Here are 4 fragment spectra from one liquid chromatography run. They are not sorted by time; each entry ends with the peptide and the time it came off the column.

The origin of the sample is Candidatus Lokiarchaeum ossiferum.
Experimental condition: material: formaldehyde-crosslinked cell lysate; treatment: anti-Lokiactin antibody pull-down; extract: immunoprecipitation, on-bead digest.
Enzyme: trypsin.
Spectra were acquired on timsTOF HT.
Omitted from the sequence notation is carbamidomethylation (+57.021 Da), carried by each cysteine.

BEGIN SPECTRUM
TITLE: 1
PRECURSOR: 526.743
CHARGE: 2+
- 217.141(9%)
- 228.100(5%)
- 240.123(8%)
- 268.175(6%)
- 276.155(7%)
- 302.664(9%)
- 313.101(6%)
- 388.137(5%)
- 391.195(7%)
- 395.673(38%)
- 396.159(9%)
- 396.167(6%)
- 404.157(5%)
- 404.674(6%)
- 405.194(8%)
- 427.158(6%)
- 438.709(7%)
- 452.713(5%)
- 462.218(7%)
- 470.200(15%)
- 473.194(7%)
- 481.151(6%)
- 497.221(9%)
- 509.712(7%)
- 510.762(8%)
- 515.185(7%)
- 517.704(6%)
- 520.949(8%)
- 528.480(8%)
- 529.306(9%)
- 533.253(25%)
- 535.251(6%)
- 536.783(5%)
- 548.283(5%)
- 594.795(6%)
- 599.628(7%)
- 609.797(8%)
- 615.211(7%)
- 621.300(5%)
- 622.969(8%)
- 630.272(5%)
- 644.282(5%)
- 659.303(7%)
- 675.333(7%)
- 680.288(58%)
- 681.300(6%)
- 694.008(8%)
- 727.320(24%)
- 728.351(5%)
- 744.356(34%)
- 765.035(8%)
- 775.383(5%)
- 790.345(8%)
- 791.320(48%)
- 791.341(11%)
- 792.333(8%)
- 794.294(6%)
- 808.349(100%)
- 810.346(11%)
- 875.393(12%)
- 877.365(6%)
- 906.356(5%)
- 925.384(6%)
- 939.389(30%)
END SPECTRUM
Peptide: LMQM[+15.9949]AGEEK
ID confidence: 0.99
Ions assigned: 217.14 = a2, 276.16 = y2, 395.67 = y7-H2O++, 396.17 = y7-NH3++, 404.16 = int QM[+15.9949]AG, 404.67 = y7++, 405.19 = y3, 462.22 = y4, 470.20 = y8++, 533.25 = y5, 630.27 = b6-H2O, 680.29 = y6, 790.35 = y7-H2O, 791.32 = y7-NH3, 808.35 = y7, 875.39 = y8-CH4SO, 906.36 = b8, 939.39 = y8
Retention time: 16.1 min

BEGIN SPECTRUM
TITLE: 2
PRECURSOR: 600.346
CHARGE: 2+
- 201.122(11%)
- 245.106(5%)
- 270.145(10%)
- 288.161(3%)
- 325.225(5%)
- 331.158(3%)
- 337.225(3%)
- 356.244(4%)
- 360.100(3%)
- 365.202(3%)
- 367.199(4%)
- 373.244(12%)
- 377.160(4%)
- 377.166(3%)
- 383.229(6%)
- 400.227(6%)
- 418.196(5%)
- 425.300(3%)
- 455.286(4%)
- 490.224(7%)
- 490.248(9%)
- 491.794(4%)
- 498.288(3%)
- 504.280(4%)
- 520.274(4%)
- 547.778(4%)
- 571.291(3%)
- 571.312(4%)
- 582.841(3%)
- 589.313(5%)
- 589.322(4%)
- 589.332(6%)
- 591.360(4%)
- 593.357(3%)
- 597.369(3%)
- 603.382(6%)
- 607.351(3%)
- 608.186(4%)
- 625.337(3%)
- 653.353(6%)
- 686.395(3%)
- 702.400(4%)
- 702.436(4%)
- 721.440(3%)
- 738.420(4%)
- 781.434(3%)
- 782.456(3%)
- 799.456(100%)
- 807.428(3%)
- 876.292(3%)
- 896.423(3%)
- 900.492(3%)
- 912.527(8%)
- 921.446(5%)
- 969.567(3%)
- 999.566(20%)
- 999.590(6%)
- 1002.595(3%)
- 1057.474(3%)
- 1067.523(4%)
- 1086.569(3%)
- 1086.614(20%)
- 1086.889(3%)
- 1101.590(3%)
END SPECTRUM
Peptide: ISSLPIVIDDK
ID confidence: 0.99
Ions assigned: 201.12 = b2, 270.15 = b3-H2O, 288.16 = b3, 377.17 = y3, 383.23 = b4-H2O, 400.23 = y7++, 490.25 = y4, 498.29 = b5, 571.31 = y5-H2O, 589.32 = y5, 593.36 = b6-H2O, 702.40 = y6, 781.43 = y7-H2O, 799.46 = y7, 912.53 = y8, 999.57 = y9, 1086.61 = y10
Retention time: 46.2 min

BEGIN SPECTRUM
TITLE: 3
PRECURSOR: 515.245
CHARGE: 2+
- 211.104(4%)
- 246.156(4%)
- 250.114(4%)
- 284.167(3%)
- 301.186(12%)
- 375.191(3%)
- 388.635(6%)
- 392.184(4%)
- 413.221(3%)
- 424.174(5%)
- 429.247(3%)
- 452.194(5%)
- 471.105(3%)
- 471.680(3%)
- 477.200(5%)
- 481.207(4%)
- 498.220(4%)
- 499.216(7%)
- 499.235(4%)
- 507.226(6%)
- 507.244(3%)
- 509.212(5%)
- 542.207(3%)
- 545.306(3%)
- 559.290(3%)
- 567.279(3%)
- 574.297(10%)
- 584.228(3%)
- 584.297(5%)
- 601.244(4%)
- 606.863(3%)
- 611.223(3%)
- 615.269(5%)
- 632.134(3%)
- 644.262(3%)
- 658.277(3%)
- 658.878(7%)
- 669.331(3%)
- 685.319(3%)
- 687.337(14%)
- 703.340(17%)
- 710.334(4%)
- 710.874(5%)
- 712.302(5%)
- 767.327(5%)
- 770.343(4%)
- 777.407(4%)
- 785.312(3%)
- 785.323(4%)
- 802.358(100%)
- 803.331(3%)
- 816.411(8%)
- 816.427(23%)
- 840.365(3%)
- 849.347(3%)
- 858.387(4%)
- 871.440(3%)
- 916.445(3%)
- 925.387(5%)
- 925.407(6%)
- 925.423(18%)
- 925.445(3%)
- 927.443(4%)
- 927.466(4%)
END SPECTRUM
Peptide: NLDEEQPGK
ID confidence: 0.98
Ions assigned: 211.10 = b2-NH3, 301.19 = y3, 429.25 = y4, 584.23 = b5-NH3, 601.24 = b5, 669.33 = y6-H2O, 687.34 = y6, 785.32 = y7-NH3, 802.36 = y7
Retention time: 16.5 min

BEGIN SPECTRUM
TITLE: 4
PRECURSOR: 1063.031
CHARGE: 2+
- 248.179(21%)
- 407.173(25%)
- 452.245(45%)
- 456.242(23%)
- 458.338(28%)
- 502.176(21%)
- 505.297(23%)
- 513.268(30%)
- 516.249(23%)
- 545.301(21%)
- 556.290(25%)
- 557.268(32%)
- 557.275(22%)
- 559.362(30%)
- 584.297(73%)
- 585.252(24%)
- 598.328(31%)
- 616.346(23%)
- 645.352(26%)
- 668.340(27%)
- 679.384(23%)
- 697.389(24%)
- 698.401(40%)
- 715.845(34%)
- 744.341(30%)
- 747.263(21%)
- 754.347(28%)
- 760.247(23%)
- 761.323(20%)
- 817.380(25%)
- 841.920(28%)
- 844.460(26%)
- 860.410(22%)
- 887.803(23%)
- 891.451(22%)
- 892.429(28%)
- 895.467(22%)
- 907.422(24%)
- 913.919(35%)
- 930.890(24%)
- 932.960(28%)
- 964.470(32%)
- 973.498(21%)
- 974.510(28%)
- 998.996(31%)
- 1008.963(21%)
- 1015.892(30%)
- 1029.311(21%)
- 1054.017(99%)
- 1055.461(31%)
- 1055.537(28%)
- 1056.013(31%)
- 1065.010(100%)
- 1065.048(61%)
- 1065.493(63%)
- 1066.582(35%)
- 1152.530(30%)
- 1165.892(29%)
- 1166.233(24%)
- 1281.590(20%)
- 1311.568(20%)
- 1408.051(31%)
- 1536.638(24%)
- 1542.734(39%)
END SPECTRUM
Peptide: EVINGALFESESDEM[+15.9949]IVVK
ID confidence: 0.98
Ions assigned: 456.24 = b4, 458.34 = y4, 513.27 = b5, 584.30 = b6, 679.38 = b7-H2O, 697.39 = b7, 844.46 = b8, 892.43 = y16++, 973.50 = b9, 1054.02 = prec-H2O++, 1065.49 = y9, 1152.53 = y10, 1281.59 = y11
Retention time: 49.9 min